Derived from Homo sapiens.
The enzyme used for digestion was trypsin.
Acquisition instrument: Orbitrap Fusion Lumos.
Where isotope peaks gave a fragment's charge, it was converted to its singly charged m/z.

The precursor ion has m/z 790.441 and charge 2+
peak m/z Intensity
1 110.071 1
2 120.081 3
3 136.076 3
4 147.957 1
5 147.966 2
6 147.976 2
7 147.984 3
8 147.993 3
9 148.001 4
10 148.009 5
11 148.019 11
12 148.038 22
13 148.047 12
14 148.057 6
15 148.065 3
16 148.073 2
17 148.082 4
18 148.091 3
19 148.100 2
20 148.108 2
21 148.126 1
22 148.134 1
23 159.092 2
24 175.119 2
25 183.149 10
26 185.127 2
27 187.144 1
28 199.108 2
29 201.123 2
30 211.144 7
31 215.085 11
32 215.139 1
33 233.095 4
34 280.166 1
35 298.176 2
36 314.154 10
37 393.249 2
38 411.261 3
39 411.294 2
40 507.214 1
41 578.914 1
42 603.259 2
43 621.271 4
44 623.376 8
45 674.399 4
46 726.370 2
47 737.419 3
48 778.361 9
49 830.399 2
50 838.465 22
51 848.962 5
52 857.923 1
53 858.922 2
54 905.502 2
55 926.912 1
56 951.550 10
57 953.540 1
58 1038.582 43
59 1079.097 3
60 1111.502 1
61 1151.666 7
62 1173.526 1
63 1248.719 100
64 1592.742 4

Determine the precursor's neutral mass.
1578.867 Da, i.e. (m/z − 1.00728) × 2.

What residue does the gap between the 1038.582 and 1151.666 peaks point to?
The gap comes to 113.084. The residue that fits is leucine or isoleucine (L/I), residue mass 113.084.

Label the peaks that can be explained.
1248.719	y11
1038.582	y9
838.465	y7
215.085	b2-H2O
183.149	internal-PI-CO
951.550	y8
314.154	b3-H2O
623.376	y5
1151.666	y10
211.144	internal-PI
674.399	y12^2
233.095	b2
737.419	y6
411.261	internal-TVPI
185.127	y1
298.176	internal-TVP
411.294	y3
201.123	internal-TV
280.166	internal-TVP-H2O
187.144	internal-IT-CO
215.139	internal-IT

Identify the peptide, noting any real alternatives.
- MTVPISITNPDLLR[Label:13C(6)15N(4)] (confidence 99%)

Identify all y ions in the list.
y1, y3, y5, y6, y7, y8, y9, y10, y11 and y12.

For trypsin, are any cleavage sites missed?
None were missed.

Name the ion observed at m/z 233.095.
Ion b2 is the peak at m/z 233.095: the first 2 residues (MT), charge 1+.